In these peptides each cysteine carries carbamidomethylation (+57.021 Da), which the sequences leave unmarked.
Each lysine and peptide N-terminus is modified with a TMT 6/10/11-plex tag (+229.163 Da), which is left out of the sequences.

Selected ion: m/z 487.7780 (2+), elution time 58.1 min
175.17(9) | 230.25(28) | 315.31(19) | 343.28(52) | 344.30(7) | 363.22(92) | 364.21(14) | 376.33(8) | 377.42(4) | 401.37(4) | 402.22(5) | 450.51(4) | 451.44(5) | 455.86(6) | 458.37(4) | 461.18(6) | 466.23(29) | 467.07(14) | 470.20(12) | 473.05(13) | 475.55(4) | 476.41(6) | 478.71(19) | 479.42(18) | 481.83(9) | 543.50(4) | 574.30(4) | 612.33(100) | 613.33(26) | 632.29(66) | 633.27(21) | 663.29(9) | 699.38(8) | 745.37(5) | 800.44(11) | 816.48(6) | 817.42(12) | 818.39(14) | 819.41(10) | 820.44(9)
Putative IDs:
- LPGDSTR, 98%
Molecular formula: C38[13C]4H72N11[15N]O14
Mass error: +1.9 ppm
Explained intensity: 64%
Backbone bonds with an ion: 4 of 6
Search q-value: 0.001
From protein: Epimerase family protein SDR39U1 (SDR39U1, Q9NRG7)
Protein positions: 145-151
Measured neutral mass: 973.541 Da
Peak identities: {"y1+": 175.17, "y3+": 363.22, "y6+": 632.29, "b1+": 343.28, "b4+": 612.33, "b5+": 699.38, "b6+": 800.44, "y4-NH3+": 461.18, "a1+": 315.31, "parent-H2O++": 478.71, "y3+ isotope": 364.21, "b4+ isotope": 613.33, "y6+ isotope": 633.27}

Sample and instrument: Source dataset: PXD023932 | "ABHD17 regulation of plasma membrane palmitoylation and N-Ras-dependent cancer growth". Biological source: Homo sapiens. Sample conditions: strain: OCI-AML3; material: cells. Protein cleavage by trypsin. Fragmentation: CID. MS2 resolution: low (0.5 m/z tolerance).